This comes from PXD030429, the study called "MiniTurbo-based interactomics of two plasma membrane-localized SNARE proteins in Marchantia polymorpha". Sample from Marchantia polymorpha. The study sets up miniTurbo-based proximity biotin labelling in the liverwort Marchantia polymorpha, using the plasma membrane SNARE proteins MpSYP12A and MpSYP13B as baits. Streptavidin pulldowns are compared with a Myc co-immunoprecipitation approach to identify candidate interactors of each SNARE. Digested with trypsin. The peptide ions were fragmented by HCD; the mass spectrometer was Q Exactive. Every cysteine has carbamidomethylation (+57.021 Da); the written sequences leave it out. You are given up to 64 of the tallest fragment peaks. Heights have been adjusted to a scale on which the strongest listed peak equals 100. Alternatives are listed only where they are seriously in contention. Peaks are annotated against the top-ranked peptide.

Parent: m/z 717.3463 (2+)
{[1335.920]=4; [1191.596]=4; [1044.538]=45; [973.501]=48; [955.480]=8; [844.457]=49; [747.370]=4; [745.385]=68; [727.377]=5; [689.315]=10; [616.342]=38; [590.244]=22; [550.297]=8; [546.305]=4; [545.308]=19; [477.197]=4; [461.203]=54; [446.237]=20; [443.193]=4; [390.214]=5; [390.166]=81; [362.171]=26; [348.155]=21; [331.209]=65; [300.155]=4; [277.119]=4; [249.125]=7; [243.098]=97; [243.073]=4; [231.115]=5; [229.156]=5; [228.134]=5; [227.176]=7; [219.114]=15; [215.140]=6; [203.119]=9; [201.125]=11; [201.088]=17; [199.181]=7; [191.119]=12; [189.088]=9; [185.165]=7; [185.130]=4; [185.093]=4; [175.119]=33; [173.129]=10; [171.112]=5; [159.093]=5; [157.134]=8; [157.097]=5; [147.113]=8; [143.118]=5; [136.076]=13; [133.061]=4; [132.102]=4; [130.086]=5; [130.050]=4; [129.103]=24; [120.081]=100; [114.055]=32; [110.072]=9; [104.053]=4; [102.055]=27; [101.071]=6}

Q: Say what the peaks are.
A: y_1 +R (175.119); y_3 +GV (331.209); y_4 +D (446.237); y_5 +V (545.308); y_6 +A (616.342); y_7 +E (745.385); y_8 +V (844.457); y_9 +E (973.501); y_10 +A (1044.538); y_11 +F (1191.596); b_1 +[+42.0106]-A (114.055); b_2 +E (243.098); b_3 +F (390.166); b_4 +A (461.203); b_5 +E (590.244); b_6 +V (689.315); y_7-H2O (727.377); y_9-H2O (955.480); b_4-H2O (443.193); a_3 (362.171); internal-GV-CO (129.103); internal-AV-CO (143.118); internal-GV (157.097); internal-AV (171.112); internal-FA-CO (191.119); internal-AE (201.088); internal-FA (219.114); internal-EF-CO (249.125); internal-EF (277.119); internal-AEV (300.155); internal-EFA (348.155); internal-EFAE (477.197); imm(E) (102.055); imm(F) (120.081)

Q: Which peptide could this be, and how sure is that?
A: [+42.0106]-AEFAEVEAVDGVR (prob. 0.99)

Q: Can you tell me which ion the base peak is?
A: Identity of m/z 120.081: imm(F) - the immonium ion of phenylalanine.

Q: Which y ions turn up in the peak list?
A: y1, y3, y4, y5, y6, y7, y8, y9, y10 and y11.

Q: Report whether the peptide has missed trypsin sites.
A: No site was missed.

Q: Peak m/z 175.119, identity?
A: m/z 175.119 is due to y_1, that is, the last residue (R), charge 1+.